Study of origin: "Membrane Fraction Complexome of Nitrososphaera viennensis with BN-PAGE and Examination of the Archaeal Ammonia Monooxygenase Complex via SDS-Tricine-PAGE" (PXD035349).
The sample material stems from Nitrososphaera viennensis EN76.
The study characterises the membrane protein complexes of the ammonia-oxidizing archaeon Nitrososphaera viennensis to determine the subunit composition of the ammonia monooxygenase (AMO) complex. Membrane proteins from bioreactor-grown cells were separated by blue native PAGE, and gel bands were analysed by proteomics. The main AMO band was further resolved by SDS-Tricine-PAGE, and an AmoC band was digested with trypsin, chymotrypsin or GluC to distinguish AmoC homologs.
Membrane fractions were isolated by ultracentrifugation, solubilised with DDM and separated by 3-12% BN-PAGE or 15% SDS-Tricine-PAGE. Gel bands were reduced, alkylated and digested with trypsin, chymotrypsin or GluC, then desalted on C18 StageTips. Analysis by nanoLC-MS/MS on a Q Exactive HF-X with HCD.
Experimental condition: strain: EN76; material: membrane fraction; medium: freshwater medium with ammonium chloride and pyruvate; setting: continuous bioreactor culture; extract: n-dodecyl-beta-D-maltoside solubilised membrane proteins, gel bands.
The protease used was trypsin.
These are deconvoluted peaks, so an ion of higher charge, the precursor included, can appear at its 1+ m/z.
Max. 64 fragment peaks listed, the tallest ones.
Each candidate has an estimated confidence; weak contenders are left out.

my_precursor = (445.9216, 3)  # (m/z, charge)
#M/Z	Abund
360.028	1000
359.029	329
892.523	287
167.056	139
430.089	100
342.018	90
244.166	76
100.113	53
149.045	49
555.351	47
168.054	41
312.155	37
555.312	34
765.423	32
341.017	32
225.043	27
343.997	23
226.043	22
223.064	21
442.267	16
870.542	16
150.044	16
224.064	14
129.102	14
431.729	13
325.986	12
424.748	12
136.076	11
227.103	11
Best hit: KVVDLPEPVDPK
Certainty: very likely
Modified residues: none
Formula: C61H102N14O19
Calculated mass: 1334.7446 Da
Intensity explained: 7%
Backbone bonds with an ion: 4 of 11
Taxon: Nitrososphaera viennensis
Order not fixed by the main ion series: K1-D4, P6-E7, P8-D10, P11-K12
Assigned peaks: 244.166 is y2 | 555.312 is y5 | 442.267 is b4 | 555.351 is b5 | 129.102 is y1-H2O